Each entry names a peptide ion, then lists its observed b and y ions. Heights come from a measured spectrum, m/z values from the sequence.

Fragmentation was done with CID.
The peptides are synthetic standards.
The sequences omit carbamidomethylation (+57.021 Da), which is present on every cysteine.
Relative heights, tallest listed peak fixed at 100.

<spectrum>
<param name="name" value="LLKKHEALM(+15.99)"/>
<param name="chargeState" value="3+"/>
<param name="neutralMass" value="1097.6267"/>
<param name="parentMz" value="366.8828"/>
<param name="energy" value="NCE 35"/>
<peak_mz>166.053 227.175 279.137 310.716 350.174 355.270 410.756 436.737 467.298 493.279</peak_mz>
<intensity>29 7 4 4 7 7 7 14 100 25</intensity>
<ion>"y1" "b2" "y2" "b5²⁺" "y3" "b3" "b7²⁺" "y7²⁺" "b8²⁺" "y8²⁺"</ion>
</spectrum>

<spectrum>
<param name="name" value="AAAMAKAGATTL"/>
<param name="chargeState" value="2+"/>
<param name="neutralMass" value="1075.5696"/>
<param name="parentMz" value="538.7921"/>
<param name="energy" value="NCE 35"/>
<peak_mz>214.119 233.150 308.168 331.198 334.197 336.679 345.159 366.716 372.197 405.234 416.196 422.721 432.236 462.256 467.755 473.245 503.273 533.293 544.291 615.328 661.388 672.350 732.425 743.387 844.435 863.466 934.503 945.482</peak_mz>
<intensity>24 16 9 4 20 2 24 1 2 25 39 40 10 12 82 32 18 5 2 16 57 42 100 43 37 37 27 7</intensity>
<ion>"b3" "y2" "b7²⁺" "y7²⁺" "y3" "b8²⁺" "b4" "y8²⁺" "b9²⁺" "y4" "b5" "b10²⁺" "y9²⁺" "y5" "y10²⁺" "b11²⁺" "y11²⁺" "y6" "b6" "b7" "y7" "b8" "y8" "b9" "b10" "y9" "y10" "b11"</ion>
</spectrum>

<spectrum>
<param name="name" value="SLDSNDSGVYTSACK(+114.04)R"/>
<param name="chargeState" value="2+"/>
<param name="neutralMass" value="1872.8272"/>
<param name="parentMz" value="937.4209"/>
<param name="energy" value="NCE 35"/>
<peak_mz>316.150 403.182 417.257 517.225 577.287 578.282 621.798 632.252 648.325 679.312 719.284 735.357 736.333 776.306 779.849 836.404 837.363 875.374 893.905 999.468 1038.438 1098.536 1139.485 1155.557 1226.517 1242.590 1297.554 1357.616 1471.659 1558.691 1699.723</peak_mz>
<intensity>1 2 3 3 19 3 2 9 19 2 3 45 10 3 18 53 31 11 2 100 4 12 4 25 1 26 3 9 3 1 3</intensity>
<ion>"b3" "b4" "y2" "b5" "y3" "y9²⁺" "y10²⁺" "b6" "y4" "y11²⁺" "b7" "y5" "y12²⁺" "b8" "y13²⁺" "y6" "y14²⁺" "b9" "y15²⁺" "y7" "b10" "y8" "b11" "y9" "b12" "y10" "b13" "y11" "y12" "y13" "b15"</ion>
</spectrum>

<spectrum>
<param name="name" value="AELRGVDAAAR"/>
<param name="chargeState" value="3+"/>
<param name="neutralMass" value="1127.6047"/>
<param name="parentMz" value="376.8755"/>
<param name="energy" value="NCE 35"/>
<peak_mz>159.100 194.619 201.087 235.640 246.156 252.132 314.171 317.193 371.198 388.230 406.717 408.228 442.235 464.770 470.272 503.257 529.291 626.362 741.389</peak_mz>
<intensity>1 2 14 1 5 5 12 10 11 7 7 7 3 100 2 17 9 4 2</intensity>
<ion>"y3²⁺" "y4²⁺" "b2" "b4²⁺" "y2" "y5²⁺" "b3" "y3" "b7²⁺" "y4" "b8²⁺" "y8²⁺" "b9²⁺" "y9²⁺" "b4" "y5" "y10²⁺" "b6" "b7"</ion>
</spectrum>

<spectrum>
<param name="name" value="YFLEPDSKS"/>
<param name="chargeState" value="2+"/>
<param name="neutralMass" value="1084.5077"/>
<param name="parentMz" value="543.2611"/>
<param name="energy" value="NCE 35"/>
<peak_mz>311.139 321.177 388.195 424.223 436.204 461.729 490.740 533.257 553.266 650.318 662.299 765.345 775.383 852.377 922.452 980.472</peak_mz>
<intensity>47 9 2 16 2 5 28 40 23 2 30 8 100 6 4 4</intensity>
<ion>"b2" "y3" "y7²⁺" "b3" "y4" "y8²⁺" "b8²⁺" "y5" "b4" "b5" "y6" "b6" "y7" "b7" "y8" "b8"</ion>
</spectrum>

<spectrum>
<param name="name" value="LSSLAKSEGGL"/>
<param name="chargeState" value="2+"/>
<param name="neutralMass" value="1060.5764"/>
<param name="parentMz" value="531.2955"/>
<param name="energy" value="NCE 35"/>
<peak_mz>189.123 201.123 246.145 288.155 375.187 387.721 401.239 408.727 431.237 437.237 462.219 465.748 472.277 474.753 590.314 600.372 661.352 687.404 774.436 816.446 861.468 873.468 930.489 948.500</peak_mz>
<intensity>4 20 8 6 4 2 10 4 18 4 12 35 20 20 49 10 100 4 22 18 78 8 16 14</intensity>
<ion>"y2" "b2" "y3" "b3" "y4" "y8²⁺" "b4" "b8²⁺" "y9²⁺" "b9²⁺" "y5" "b10²⁺" "b5" "y10²⁺" "y6" "b6" "y7" "b7" "y8" "b8" "y9" "b9" "b10" "y10"</ion>
</spectrum>

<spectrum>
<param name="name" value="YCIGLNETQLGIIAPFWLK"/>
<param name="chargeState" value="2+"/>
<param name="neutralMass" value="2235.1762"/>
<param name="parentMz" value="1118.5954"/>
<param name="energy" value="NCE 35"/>
<peak_mz>324.101 437.185 446.276 494.207 579.358 593.345 607.291 690.397 693.911 721.334 758.432 761.434 815.454 850.376 871.996 874.519 951.424 957.048 987.603 1037.064 1044.624 1079.483 1157.708 1192.567 1249.588 1285.767 1362.672 1386.814 1475.756 1515.857 1546.793 1629.900 1643.846 1742.984 1790.915 1800.005 1913.089 1976.994</peak_mz>
<intensity>1 5 9 2 4 2 5 83 1 4 6 100 3 6 2 57 3 17 19 3 68 14 35 14 10 13 26 21 39 13 41 18 1 3 5 9 3 4</intensity>
<ion>"b2" "b3" "y3" "b4" "y10²⁺" "y4" "b5" "y5" "y12²⁺" "b6" "y13²⁺" "y6" "y14²⁺" "b7" "y15²⁺" "y7" "b8" "y17²⁺" "y8" "y18²⁺" "y9" "b9" "y10" "b10" "b11" "y11" "b12" "y12" "b13" "y13" "b14" "y14" "b15" "y15" "b16" "y16" "y17" "b17"</ion>
</spectrum>

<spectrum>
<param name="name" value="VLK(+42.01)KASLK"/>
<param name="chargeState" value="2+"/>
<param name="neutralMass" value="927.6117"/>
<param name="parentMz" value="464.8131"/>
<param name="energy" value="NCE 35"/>
<peak_mz>147.113 213.160 260.197 347.229 358.737 383.265 391.760 415.279 418.266 511.360 546.361 582.397 669.429 716.466 782.513 829.551</peak_mz>
<intensity>11 18 5 12 58 34 3 73 20 4 47 9 8 100 30 7</intensity>
<ion>"y1" "b2" "y2" "y3" "y6²⁺" "b3" "b7²⁺" "y7²⁺" "y4" "b4" "y5" "b5" "b6" "y6" "b7" "y7"</ion>
</spectrum>

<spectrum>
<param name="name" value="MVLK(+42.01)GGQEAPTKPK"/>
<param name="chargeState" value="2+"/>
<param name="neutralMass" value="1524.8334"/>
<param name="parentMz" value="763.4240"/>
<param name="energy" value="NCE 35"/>
<peak_mz>231.116 244.166 344.200 372.261 443.229 473.308 514.306 570.361 571.327 591.828 628.349 641.398 641.845 648.370 697.904 756.407 770.441 885.450 898.499 955.521 956.487 1012.542 1053.540 1154.587 1182.648 1282.682 1295.732</peak_mz>
<intensity>4 12 4 4 1 2 9 50 7 30 2 25 3 65 8 1 4 13 4 19 36 100 2 5 20 17 10</intensity>
<ion>"b2" "y2" "b3" "y3" "b8²⁺" "y4" "b4" "y5" "b5" "y11²⁺" "b6" "y6" "b12²⁺" "y12²⁺" "y13²⁺" "b7" "y7" "b8" "y8" "y9" "b9" "y10" "b10" "b11" "y11" "b12" "y12"</ion>
</spectrum>

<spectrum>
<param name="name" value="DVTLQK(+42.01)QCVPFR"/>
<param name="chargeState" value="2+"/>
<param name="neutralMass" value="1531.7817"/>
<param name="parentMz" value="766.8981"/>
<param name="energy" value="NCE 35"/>
<peak_mz>316.150 419.240 429.234 518.309 552.785 557.293 557.782 609.327 659.850 678.339 709.385 727.398 806.398 855.457 976.503 1015.488 1104.562 1114.556 1217.646 1358.677</peak_mz>
<intensity>3 100 2 14 5 3 2 11 28 15 4 12 20 8 20 11 19 77 3 4</intensity>
<ion>"b3" "y3" "b4" "y4" "y8²⁺" "b5" "b9²⁺" "y9²⁺" "y10²⁺" "y5" "y11²⁺" "b6" "y6" "b7" "y7" "b8" "y8" "b9" "y9" "b11"</ion>
</spectrum>

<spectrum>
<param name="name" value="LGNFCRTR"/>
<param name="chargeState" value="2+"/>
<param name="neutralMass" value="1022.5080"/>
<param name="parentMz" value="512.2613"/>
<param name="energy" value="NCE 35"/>
<peak_mz>171.113 175.119 276.167 285.156 370.187 374.682 425.205 427.208 432.268 455.719 592.298 739.367 748.356 849.404 853.410 910.431</peak_mz>
<intensity>14 44 49 40 38 6 12 54 30 100 24 9 48 67 2 2</intensity>
<ion>"b2" "y1" "y2" "b3" "y5²⁺" "b6²⁺" "b7²⁺" "y6²⁺" "y3" "y7²⁺" "y4" "y5" "b6" "b7" "y6" "y7"</ion>
</spectrum>

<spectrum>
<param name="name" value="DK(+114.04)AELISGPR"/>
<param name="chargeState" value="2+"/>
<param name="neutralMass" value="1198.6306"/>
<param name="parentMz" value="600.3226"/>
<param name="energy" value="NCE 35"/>
<peak_mz>272.172 321.700 329.193 358.172 392.714 416.225 429.209 529.309 542.809 558.252 642.393 671.336 771.436 784.420 842.473 871.452 928.473</peak_mz>
<intensity>4 1 20 23 1 64 22 38 76 12 33 15 48 36 100 13 3</intensity>
<ion>"y2" "y6²⁺" "y3" "b2" "b6²⁺" "y4" "b3" "y5" "y9²⁺" "b4" "y6" "b5" "y7" "b6" "y8" "b7" "b8"</ion>
</spectrum>

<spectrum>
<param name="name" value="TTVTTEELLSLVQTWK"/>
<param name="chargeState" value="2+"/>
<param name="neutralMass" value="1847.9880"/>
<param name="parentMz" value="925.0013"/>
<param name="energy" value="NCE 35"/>
<peak_mz>333.192 434.240 544.329 562.298 633.309 661.367 673.372 762.352 774.451 823.954 861.483 875.436 974.567 988.520 1075.552 1087.651 1188.636 1216.694 1287.704 1345.736 1415.763 1446.784 1516.810 1547.832 1702.890</peak_mz>
<intensity>6 16 10 48 2 53 2 3 100 3 77 9 28 16 47 10 19 10 37 5 12 3 8 3 6</intensity>
<ion>"y2" "y3" "y9²⁺" "y4" "b6" "y5" "y11²⁺" "b7" "y6" "y14²⁺" "y7" "b8" "y8" "b9" "b10" "y9" "b11" "y10" "b12" "y11" "b13" "y12" "b14" "y13" "b15"</ion>
</spectrum>